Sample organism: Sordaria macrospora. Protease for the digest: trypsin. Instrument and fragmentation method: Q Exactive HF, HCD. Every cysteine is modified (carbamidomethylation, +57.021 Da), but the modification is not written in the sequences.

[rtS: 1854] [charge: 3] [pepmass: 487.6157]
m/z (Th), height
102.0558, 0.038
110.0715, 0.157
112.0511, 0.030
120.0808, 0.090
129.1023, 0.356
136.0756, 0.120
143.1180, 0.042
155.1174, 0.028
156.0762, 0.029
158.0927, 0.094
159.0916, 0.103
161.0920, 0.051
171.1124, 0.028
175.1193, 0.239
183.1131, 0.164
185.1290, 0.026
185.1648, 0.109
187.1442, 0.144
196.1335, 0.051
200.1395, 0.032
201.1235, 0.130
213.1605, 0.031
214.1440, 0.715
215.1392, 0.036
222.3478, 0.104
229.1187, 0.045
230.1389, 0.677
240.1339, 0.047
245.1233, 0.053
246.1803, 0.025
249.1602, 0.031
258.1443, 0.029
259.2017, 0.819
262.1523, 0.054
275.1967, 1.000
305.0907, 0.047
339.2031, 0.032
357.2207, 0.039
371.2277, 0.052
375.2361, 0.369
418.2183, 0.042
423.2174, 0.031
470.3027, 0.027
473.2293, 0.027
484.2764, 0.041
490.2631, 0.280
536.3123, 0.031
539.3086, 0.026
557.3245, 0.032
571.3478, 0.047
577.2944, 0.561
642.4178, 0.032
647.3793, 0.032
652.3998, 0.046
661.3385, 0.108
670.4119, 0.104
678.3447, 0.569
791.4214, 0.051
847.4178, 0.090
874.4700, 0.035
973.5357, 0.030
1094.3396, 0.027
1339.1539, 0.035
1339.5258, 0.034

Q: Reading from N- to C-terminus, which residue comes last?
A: R, that is, arginine.

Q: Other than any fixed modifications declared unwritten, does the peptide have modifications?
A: None.

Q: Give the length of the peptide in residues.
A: 13 residues.

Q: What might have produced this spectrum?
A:
1. IKEVVTLTSDLSR, 0.98

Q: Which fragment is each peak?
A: 102.0558 [imm E], 158.0927 [y1-NH3], 175.1193 [y1], 245.1233 [y2-NH3], 262.1523 [y2], 357.2207 [y3-H2O], 371.2277 [b3], 375.2361 [y3], 470.3027 [b4], 473.2293 [y4-NH3], 490.2631 [y4], 577.2944 [y5], 642.4178 [a6], 652.3998 [b6-H2O], 670.4119 [b6], 678.3447 [y6], 791.4214 [y7], 874.4700 [y8-H2O], 973.5357 [y9-H2O]